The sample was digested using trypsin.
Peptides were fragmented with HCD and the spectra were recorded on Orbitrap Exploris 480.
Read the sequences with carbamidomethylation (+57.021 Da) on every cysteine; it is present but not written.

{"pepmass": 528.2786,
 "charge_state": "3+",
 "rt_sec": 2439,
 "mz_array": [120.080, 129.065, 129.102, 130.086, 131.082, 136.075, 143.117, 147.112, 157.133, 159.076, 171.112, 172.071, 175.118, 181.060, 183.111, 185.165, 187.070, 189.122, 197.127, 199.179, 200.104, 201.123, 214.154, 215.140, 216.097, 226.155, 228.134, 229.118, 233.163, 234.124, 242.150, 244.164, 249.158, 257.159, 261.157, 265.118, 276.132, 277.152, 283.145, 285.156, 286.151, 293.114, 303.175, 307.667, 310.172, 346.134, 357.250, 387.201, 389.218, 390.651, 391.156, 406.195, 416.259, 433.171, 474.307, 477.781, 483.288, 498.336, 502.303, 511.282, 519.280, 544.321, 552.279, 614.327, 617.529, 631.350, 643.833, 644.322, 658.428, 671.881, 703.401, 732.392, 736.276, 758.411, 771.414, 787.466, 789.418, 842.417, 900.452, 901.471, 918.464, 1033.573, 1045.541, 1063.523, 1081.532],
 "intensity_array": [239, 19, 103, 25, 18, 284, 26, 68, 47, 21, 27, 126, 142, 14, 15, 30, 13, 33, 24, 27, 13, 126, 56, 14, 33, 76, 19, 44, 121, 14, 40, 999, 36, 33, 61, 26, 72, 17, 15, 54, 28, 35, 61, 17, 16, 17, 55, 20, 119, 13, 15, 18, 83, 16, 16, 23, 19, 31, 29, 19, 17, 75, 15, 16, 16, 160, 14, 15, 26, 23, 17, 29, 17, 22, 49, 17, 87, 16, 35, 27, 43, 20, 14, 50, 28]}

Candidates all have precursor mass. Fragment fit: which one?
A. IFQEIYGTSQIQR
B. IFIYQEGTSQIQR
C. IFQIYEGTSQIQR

C. How many b and y ions does each candidate match? 9 for A, 9 for B and 12 for C.

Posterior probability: 0.99
Peak labels:
120.080,imm(F)
136.075,imm(Y)
175.118,y1
233.163,a2
261.157,b2
286.151,y2-NH3
303.175,y2
307.667,y5-NH3(2+)
389.218,b3
406.195,internal IYE
416.259,y3
474.307,a4
502.303,b4
544.321,y4
552.279,internal FQIY
614.327,y5-NH3
631.350,y5
732.392,y6
771.414,y7-H2O
789.418,y7
900.452,y8-H2O
918.464,y8
1063.523,y9-H2O
1081.532,y9